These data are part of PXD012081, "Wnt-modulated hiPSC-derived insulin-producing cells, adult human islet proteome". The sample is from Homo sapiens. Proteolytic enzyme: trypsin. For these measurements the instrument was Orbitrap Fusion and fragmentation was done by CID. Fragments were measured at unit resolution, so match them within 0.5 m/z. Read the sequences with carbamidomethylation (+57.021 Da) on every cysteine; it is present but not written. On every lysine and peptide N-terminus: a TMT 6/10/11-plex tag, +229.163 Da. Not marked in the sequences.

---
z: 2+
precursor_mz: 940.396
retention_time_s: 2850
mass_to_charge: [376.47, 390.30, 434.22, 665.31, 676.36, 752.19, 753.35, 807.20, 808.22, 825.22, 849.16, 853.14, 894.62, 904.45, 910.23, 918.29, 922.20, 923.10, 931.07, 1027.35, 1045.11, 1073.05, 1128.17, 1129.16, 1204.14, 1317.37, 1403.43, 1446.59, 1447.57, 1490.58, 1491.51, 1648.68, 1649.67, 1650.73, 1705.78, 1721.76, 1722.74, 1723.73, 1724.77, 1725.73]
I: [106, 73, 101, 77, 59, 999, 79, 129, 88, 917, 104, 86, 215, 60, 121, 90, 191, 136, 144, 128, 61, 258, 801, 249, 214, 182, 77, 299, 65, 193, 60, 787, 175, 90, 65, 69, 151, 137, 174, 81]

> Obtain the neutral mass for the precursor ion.
1878.777 Da. Working: subtract the proton mass 1.00728 from the m/z, then multiply by 2.

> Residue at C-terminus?
R = arginine.

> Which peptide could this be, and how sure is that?
CSCDTGYMLESDGR
Confidence in the match: very high

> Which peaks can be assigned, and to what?
390.30 is b1; 434.22 is y4; 676.36 is y6; 752.19 is b4; 753.35 is b4 isotope; 807.20 is y7; 825.22 is a5; 853.14 is b5; 910.23 is b6; 931.07 is precursor-H2O(2+); 1027.35 is y9; 1128.17 is y10; 1129.16 is y10 isotope; 1204.14 is b8; 1317.37 is b9; 1403.43 is y12; 1446.59 is b10; 1447.57 is b10 isotope; 1490.58 is y13; 1491.51 is y13 isotope; 1648.68 is b12; 1649.67 is b12 isotope; 1705.78 is b13

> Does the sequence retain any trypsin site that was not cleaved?
The peptide contains none.